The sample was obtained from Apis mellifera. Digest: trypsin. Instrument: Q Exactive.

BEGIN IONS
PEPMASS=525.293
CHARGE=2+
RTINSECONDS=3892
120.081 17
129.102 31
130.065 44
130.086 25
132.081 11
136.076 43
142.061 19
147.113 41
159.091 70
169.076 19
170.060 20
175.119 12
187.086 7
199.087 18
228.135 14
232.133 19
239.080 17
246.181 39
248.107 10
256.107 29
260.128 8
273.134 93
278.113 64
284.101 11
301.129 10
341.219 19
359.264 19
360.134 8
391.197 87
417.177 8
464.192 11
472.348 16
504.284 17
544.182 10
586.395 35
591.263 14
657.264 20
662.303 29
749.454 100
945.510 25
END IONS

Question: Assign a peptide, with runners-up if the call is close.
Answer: NWYNLIVK
Match confidence: 99%
Also possible: none

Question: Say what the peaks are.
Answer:
129.102 → y1-H2O+
130.086 → y1-NH3+
136.076 → imm Y
147.113 → y1+
159.091 → imm W
228.135 → internal NL
246.181 → y2+
273.134 → a2+
278.113 → internal YN
284.101 → b2-NH3+
301.129 → b2+
341.219 → internal NLI
359.264 → y3+
391.197 → internal YNL
464.192 → b3+
472.348 → y4+
504.284 → internal YNLI
586.395 → y5+
749.454 → y6+